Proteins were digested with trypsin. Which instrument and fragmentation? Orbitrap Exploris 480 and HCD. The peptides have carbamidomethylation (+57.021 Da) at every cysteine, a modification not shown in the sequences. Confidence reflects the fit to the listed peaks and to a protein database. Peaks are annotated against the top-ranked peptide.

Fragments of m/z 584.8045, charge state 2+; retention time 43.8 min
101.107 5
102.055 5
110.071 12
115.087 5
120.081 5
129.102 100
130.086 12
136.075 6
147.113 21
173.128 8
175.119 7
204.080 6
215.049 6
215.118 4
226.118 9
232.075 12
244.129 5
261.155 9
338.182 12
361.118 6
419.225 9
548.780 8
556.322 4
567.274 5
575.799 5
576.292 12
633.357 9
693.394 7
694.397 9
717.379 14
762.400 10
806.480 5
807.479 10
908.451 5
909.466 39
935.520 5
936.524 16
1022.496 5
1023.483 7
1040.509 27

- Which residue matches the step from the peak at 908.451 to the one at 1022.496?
  Taking the difference yields 114.045, in agreement with asparagine (N), residue mass 114.043.

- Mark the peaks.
  y1-H2O at 129.102, y8 at 909.466, y9 at 1040.509, y1 at 147.113, y1-NH3 at 130.086, precursor-NH3^2+ at 576.292, y7 at 762.400, y6 at 633.357, y4 at 419.225, y2 at 261.155, y9-NH3 at 1023.483, b9 at 1022.496, imm(E) at 102.055, a1 at 101.107, precursor-H2O^2+ at 575.799, imm(F) at 120.081, y2-NH3 at 244.129, b8 at 908.451

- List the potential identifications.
  KMFETLSANK
Confidence in the match: almost certain
Not ruled out: nothing close

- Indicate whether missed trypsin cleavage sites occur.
  1, after K1.